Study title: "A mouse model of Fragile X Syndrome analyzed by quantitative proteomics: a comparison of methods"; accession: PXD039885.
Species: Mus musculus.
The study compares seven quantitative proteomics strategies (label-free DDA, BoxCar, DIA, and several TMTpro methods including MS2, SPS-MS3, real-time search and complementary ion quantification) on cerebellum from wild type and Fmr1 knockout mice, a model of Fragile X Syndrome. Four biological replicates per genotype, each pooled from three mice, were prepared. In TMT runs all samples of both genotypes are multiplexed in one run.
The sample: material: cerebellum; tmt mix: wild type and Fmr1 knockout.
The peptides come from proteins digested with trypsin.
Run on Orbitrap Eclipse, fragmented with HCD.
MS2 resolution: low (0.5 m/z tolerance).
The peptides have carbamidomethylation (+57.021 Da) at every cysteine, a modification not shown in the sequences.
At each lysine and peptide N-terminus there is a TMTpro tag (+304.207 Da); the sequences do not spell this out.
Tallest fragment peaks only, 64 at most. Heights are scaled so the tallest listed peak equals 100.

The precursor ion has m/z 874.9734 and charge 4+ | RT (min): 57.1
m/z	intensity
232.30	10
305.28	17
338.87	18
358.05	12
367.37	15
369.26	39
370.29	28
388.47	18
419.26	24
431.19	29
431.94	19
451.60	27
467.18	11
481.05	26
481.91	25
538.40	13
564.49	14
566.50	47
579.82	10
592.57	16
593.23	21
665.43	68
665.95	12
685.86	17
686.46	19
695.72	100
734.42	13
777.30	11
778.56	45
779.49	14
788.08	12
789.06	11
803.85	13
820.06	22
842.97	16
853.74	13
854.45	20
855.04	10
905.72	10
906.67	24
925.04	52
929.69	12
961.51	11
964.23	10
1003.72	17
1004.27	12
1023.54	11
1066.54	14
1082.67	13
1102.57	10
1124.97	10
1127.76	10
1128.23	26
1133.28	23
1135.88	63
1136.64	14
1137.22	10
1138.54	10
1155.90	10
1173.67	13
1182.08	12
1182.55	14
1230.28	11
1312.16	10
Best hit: NFVIQGGDPTGTGTGGESFWGKPFK
Assignment confidence: 99%
Formula: C142[13C]21H245N33[15N]6O45 | Mass error: +1.0 ppm | Intensity explained: 41% | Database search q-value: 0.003 | From protein: RING-type E3 ubiquitin-protein ligase PPIL2 (Ppil2, Q9D787) | Position in protein: 327-351 | Observed mass: 3495.864 Da
Peak annotations: 419.26 (b1), 451.60 (y1), 538.40 (a2), 564.49 (y4²⁺), 566.50 (b2), 593.23 (y5²⁺), 665.43 (b3), 695.72 (y3), 778.56 (b4), 779.49 (b4+i), 906.67 (b5), 1003.72 (y13²⁺ or b7-NH3), 1082.67 (y15²⁺), 1127.76 (y4), 1133.28 (y16²⁺), 1135.88 (b8), 1182.08 (y17²⁺)